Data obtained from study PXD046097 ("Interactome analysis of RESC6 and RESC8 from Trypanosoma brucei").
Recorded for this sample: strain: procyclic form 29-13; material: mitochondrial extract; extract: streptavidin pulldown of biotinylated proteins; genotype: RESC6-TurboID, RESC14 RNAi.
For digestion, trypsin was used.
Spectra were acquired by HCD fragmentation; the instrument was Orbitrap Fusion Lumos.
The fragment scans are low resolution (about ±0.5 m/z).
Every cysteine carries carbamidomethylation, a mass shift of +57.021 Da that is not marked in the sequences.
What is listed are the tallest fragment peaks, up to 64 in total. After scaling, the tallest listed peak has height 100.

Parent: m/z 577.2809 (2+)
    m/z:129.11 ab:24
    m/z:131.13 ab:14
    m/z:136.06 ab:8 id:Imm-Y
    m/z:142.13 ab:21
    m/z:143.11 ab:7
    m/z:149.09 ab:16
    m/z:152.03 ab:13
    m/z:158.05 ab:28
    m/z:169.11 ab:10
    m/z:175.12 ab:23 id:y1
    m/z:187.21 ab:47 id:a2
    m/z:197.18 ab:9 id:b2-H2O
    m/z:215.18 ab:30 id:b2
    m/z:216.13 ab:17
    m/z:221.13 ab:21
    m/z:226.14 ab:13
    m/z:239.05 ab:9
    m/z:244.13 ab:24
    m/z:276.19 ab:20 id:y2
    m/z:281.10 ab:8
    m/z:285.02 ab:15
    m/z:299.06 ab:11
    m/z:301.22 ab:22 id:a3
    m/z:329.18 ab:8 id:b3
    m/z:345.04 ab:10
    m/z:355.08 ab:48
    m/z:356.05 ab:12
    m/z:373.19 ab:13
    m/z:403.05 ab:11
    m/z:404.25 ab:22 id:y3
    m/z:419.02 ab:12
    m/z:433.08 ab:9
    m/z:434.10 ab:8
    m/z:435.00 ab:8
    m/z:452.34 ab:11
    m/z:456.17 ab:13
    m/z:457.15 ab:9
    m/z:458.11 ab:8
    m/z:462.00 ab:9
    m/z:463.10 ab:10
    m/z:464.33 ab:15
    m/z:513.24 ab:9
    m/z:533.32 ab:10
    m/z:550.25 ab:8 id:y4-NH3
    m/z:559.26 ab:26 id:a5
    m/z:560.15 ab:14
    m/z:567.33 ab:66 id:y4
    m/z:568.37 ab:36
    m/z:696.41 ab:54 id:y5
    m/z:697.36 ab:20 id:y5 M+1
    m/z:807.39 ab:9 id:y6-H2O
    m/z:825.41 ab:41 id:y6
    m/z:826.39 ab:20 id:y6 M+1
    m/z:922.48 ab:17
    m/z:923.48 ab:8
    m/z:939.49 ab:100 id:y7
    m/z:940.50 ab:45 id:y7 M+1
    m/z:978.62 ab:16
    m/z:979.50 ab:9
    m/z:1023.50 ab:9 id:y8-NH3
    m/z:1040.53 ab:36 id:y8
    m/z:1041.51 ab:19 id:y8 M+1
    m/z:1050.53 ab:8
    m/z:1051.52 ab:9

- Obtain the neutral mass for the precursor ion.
  It comes to 1152.547 Da, via (m/z − 1.00728) × 2.

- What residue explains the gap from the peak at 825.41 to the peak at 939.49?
  They sit 114.08 apart, and that matches asparagine (N) (residue mass 114.04).

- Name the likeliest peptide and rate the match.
  LTNEEYQTR
Confidence: 99%
Not ruled out: nothing close